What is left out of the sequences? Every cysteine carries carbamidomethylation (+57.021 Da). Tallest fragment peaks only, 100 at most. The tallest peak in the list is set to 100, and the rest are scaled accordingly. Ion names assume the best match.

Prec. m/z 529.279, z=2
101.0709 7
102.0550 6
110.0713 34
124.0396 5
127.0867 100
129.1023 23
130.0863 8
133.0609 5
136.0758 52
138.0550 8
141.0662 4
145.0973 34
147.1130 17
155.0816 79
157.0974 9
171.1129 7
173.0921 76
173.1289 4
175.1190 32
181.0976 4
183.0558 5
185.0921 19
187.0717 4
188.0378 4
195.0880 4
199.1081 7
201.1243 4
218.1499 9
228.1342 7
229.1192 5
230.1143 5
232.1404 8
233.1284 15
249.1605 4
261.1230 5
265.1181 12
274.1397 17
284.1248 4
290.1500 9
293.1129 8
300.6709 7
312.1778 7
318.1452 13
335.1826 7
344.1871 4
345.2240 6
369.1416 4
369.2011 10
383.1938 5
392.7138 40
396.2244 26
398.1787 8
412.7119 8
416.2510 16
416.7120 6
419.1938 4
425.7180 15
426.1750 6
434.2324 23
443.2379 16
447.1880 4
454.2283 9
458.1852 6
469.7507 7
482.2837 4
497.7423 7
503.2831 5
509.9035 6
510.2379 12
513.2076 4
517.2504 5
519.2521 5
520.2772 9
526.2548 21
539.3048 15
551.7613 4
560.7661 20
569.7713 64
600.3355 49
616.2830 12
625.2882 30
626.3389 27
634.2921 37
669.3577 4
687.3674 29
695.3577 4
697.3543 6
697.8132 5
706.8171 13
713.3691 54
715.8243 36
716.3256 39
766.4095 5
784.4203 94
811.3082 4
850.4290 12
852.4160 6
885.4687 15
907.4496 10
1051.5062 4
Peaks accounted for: 784.4203 = y8, 155.0816 = b2-H2O, 173.0921 = b2, 600.3355 = y6, 392.7138 = y8++, 145.0973 = a2, 687.3674 = y7, 434.2324 = y9-H2O++, 129.1023 = y1-H2O, 274.1397 = b3, 147.1130 = y1, 443.2379 = y9++, 416.2510 = y4, 885.4687 = y9, 218.1499 = y2, 520.2772 = prec-H2O++, 454.2283 = internal PSPTA, 130.0863 = y1-NH3, 469.7507 = y10-H2O++, 300.6709 = y6++, 335.1826 = y7-H2O++, 766.4095 = y8-H2O, 503.2831 = y5, 383.1938 = internal TPSP, 344.1871 = y7++, 201.1243 = y2-NH3, 669.3577 = y7-H2O
Candidate peptides:
1) TATPSPSPTAK (confidence 99%)
Chemical formula: C45H76N12O17; Calculated mass: 1056.5451 Da; Matched intensity: 38%; Backbone bonds with an ion: 8 of 10; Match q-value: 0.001; Order not fixed by the main ion series: T1-A2, P8-T9
Probably mixed in: GPYESGSGHSSGLGHR (3+, m/z 528.91): 175.1190 = y1, 312.1778 = y2, 318.1452 = b3, 369.2011 = y3, 447.1880 = b4, 482.2837 = y4, 539.3048 = y5, 626.3389 = y6, 713.3691 = y7, 850.4290 = y8, 907.4496 = y9, 1051.5062 = y11

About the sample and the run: Peptides were produced with trypsin as the protease. Note that the data were acquired on Orbitrap Exploris 480 with HCD fragmentation.